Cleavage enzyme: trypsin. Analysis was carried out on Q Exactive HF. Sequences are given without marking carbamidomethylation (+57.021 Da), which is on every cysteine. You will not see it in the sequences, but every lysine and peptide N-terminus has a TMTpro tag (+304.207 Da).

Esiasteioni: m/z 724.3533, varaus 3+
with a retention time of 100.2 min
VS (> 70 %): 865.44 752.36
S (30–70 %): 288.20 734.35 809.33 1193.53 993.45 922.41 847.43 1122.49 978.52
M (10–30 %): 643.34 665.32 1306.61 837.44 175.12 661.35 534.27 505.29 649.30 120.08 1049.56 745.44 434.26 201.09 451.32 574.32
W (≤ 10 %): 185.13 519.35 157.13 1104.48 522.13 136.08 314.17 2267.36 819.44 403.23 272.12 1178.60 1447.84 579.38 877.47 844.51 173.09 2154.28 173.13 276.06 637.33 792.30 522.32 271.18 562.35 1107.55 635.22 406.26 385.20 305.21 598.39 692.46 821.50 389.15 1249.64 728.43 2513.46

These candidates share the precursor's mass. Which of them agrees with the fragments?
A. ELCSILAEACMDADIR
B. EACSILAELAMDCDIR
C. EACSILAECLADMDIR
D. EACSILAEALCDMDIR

EACSILAEALCDMDIR, choice D.

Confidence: confident
Explained peaks: 157.13 -> int(LA-CO), 173.09 -> int(AE-CO), 175.12 -> y1, 185.13 -> int(LA), 201.09 -> int(AE), 271.18 -> y2-NH3, 272.12 -> int(AEA), 276.06 -> int(CD), 288.20 -> y2, 305.21 -> tag ion, 314.17 -> int(LAE), 389.15 -> int(LCD), 403.23 -> y3, 406.26 -> a1, 434.26 -> b1, 505.29 -> b2, 522.13 -> int(CDMD), 534.27 -> y4, 637.33 -> a3, 649.30 -> y5, 665.32 -> b3, 734.35 -> b4-H2O, 752.36 -> b4, 792.30 -> y6-NH3, 809.33 -> y6, 837.44 -> a5, 847.43 -> b5-H2O, 865.44 -> b5, 922.41 -> y7, 978.52 -> b6, 993.45 -> y8, 1049.56 -> b7, 1104.48 -> y9-H2O, 1122.49 -> y9, 1178.60 -> b8, 1193.53 -> y10, 1249.64 -> b9, 1306.61 -> y11